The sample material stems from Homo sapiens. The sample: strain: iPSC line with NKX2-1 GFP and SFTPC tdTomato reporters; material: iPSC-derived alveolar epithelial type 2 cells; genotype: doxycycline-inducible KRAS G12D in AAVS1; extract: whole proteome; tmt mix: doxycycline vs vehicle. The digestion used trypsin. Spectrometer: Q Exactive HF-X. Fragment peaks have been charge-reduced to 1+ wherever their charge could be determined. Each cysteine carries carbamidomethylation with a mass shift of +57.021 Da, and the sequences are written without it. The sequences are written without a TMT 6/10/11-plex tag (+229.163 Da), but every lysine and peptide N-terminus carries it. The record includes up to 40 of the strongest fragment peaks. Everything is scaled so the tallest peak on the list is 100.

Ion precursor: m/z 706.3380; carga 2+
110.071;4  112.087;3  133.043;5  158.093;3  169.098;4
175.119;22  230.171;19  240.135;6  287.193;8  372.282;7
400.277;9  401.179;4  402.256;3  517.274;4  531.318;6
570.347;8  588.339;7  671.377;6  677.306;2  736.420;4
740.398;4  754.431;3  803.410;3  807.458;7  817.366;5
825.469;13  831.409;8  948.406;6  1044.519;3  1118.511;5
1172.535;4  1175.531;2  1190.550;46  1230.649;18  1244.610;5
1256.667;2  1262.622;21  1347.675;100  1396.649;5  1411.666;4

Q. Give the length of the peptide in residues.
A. Number of residues: 10.

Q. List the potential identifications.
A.
1. GLMGM(ox)CVNER, 99%

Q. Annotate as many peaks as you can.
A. 112.087 (R-NH3 immonium) | 133.043 (C(cam) immonium) | 158.093 (y(1)-NH3+) | 175.119 (y(1)+) | 230.171 (cleaved tag) | 287.193 (b(1)+) | 372.282 (a(2)+) | 400.277 (b(2)+) | 401.179 (y(3)-NH3+) | 517.274 (y(4)+) | 531.318 (b(3)+) | 588.339 (b(4)+) | 671.377 (b(5)-CH4SO+) | 677.306 (y(5)+) | 817.366 (y(7)-CH4SO+) | 831.409 (b(6)-CH4SO+) | 948.406 (y(8)-CH4SO+) | 1044.519 (b(8)-CH4SO+) | 1411.666 (p+)